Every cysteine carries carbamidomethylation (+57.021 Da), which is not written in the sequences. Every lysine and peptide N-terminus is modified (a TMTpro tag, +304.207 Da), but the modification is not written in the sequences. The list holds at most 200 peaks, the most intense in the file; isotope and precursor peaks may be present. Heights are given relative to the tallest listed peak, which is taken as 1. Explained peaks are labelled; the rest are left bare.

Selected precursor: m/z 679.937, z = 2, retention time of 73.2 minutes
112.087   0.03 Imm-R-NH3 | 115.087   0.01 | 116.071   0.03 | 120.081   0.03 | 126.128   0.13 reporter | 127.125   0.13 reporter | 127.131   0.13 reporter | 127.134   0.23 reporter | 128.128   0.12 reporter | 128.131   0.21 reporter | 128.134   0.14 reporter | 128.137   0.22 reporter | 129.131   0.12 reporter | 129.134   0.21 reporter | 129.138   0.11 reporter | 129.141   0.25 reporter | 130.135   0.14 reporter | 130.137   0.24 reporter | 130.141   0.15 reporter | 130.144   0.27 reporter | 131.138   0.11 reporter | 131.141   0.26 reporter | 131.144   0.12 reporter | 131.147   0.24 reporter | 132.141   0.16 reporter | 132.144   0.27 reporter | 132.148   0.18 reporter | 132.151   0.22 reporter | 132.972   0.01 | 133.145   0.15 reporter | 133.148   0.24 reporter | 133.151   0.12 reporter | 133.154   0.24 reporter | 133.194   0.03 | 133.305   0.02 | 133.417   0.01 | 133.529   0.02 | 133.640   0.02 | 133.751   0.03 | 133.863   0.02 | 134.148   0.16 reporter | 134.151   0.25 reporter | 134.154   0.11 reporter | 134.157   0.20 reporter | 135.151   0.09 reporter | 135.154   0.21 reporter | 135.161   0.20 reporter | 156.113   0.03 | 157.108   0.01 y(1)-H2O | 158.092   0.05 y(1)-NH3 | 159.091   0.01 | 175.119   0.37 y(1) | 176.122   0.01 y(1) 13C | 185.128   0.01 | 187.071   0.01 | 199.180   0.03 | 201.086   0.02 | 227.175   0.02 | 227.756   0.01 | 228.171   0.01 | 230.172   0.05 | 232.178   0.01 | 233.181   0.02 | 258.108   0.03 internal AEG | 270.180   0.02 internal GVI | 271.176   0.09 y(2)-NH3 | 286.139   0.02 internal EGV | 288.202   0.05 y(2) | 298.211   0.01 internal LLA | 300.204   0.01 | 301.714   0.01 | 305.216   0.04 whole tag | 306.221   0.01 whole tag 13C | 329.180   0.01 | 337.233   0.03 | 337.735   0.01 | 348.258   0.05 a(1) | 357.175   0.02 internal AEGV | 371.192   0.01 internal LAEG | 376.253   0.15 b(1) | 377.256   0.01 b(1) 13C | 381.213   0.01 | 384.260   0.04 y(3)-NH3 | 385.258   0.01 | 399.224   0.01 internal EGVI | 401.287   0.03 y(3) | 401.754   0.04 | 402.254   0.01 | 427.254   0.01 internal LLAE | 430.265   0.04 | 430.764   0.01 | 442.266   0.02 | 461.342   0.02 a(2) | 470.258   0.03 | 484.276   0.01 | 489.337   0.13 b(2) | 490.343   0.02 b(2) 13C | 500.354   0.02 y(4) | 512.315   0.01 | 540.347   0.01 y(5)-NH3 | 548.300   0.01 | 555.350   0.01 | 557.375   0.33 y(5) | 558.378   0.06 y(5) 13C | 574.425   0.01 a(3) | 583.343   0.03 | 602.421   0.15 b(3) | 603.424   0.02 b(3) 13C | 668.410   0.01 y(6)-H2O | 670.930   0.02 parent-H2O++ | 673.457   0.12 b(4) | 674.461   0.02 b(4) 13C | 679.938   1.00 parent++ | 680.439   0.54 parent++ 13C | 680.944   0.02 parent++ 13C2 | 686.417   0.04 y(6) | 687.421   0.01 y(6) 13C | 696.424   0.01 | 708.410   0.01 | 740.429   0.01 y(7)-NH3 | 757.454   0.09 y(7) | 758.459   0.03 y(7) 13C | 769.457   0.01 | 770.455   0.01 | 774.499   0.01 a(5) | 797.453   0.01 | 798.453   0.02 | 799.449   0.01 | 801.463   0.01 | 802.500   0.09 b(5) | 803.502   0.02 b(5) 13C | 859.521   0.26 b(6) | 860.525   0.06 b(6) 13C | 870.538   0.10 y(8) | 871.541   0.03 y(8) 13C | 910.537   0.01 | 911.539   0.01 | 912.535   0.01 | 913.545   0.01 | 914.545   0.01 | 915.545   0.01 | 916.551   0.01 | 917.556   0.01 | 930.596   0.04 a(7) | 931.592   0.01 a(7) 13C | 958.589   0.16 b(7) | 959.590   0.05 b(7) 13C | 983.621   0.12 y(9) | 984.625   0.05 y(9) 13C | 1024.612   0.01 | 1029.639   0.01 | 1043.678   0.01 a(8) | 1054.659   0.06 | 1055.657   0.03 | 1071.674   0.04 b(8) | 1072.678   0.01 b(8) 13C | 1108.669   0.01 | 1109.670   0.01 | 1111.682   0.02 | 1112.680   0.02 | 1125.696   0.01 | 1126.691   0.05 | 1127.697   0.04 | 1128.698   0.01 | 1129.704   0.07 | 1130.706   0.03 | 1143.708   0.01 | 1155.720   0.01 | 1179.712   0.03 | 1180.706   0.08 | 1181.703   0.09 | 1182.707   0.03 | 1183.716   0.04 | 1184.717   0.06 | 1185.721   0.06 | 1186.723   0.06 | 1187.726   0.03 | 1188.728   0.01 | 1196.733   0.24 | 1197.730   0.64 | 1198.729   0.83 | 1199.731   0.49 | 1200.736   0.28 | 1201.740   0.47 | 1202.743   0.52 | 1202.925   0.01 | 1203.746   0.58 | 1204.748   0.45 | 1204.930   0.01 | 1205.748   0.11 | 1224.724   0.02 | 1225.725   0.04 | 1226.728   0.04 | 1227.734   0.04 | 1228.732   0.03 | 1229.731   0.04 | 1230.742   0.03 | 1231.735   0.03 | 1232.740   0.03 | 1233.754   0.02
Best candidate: ALLAEGVILR
Conf.: 99%
Competing matches: none
Formula: C56[13C]7H112N14[15N]2O16
Calculated monoisotopic mass: 1357.8618 Da
Bond coverage: 9 of 9
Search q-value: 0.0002
Taxon: Homo sapiens
Observed mass: 1357.859 Da
Residues the ladder does not order: none

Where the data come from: The analysed material came from Homo sapiens. Recorded for this sample: material: cells. Cleaved with trypsin. Frag. method: HCD.